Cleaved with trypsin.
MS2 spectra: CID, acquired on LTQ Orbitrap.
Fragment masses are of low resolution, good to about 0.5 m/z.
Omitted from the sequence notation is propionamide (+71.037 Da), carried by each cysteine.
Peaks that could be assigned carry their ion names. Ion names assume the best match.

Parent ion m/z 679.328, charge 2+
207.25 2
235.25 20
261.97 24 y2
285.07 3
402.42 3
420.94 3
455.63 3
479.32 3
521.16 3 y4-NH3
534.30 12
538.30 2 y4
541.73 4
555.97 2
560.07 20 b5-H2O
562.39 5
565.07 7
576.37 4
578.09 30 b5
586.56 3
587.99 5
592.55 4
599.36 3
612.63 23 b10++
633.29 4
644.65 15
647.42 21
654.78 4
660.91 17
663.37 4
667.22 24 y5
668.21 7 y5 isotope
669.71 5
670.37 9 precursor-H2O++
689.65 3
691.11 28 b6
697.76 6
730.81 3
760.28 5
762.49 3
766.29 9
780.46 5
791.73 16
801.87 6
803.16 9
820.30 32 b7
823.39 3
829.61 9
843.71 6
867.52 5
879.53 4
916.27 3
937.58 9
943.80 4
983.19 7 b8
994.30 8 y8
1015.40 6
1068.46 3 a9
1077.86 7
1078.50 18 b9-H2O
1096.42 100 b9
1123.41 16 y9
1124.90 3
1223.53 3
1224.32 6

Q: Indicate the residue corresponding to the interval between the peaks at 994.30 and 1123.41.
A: The residue matching the gap of 129.11 is glutamate (E), residue mass 129.04.

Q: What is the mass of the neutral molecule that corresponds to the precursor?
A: Neutral mass = 2 × (m/z − 1.00728) = 1356.641 Da.

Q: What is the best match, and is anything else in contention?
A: SFEDVLEYLKD (near certain, 99%)

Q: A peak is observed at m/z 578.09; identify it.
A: The peak at m/z 578.09 comes from b5, that is, the first 5 residues (SFEDV), charge 1+.

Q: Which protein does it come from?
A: 5,10-methylenetetrahydrofolate reductase (CPZ25_011930, A0A4P9C970), residues 8 to 18.

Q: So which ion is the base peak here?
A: The m/z 1096.42 peak is b9, meaning the first 9 residues (SFEDVLEYL), charge 1+.

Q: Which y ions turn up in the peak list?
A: y2, y4, y5, y8 and y9.